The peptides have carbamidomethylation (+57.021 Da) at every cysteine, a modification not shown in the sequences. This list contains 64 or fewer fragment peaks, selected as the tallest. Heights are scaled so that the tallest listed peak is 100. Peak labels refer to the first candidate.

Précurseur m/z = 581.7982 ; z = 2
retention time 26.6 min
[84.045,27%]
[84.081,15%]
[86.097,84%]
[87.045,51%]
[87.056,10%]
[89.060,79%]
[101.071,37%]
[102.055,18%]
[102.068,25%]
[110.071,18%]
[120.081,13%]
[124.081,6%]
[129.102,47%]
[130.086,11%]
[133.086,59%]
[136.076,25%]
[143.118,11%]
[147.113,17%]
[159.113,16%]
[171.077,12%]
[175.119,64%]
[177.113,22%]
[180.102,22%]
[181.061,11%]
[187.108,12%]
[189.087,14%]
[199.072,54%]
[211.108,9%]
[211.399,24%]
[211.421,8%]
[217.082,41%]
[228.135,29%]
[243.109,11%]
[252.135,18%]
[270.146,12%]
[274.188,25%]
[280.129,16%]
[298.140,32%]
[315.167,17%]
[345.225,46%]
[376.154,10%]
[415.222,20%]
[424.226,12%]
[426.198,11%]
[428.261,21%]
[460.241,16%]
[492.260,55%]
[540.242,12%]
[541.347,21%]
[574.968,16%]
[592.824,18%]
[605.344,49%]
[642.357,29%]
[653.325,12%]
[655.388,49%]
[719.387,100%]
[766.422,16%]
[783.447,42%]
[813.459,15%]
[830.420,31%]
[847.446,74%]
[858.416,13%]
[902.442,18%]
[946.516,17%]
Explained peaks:
y1 175.12
y2 274.19
y3 345.23
y4 492.26
y5 605.34
y6 719.39
y7 847.45
y7++ 424.23
y8 946.52
b2 217.08
y4-CH4SO 428.26
y5-CH4SO 541.35
y6-CH4SO 655.39
y7-CH4SO 783.45
y7-NH3 830.42
b2-H2O 199.07
b3-H2O 298.14
b4-H2O 426.20
b5-H2O 540.24
b6-H2O 653.33
a1 102.06
a2 189.09
internal SV-CO 159.11
internal SV 187.11
internal VQ 228.14
internal QN 243.11
internal SVQ 315.17
immonium E-H2O 84.05
immonium L/I 86.10
immonium N 87.06
immonium Q 101.07
Rank 1: ESVQNLM[+15.9949]AVR - very high
Modifications: oxidation on M7
Calculated monoisotopic mass: 1161.5812 Da
Share of listed intensity explained: 60%
Source protein: Glucose-6-phosphate 1-dehydrogenase (zwf2, Q0K136)
Location: 191-200
Species: Cupriavidus necator
Neutral mass: 1161.582 Da

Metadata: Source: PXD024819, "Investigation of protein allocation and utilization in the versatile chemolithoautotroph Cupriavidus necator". Derived from Cupriavidus necator H16. Bead-beating lysis in urea/TEAB, DTT reduction, chloroacetamide alkylation, Lys-C and trypsin digestion, SPE cleanup; nanoLC C18 (50 cm) 90 min gradient on Q Exactive HF, data-dependent top-8 acquisition, label-free. Recorded for this sample: strain: H16 (DSM 428); genome: GCA_000009285.2; material: whole cells; setting: chemostat steady state; medium: minimal medium, ammonium limitation (fructose carbon source); dilution rate: 0.25 per hour. The protease here was trypsin. The fragmentation method was HCD, and the measurements were made on Q Exactive HF.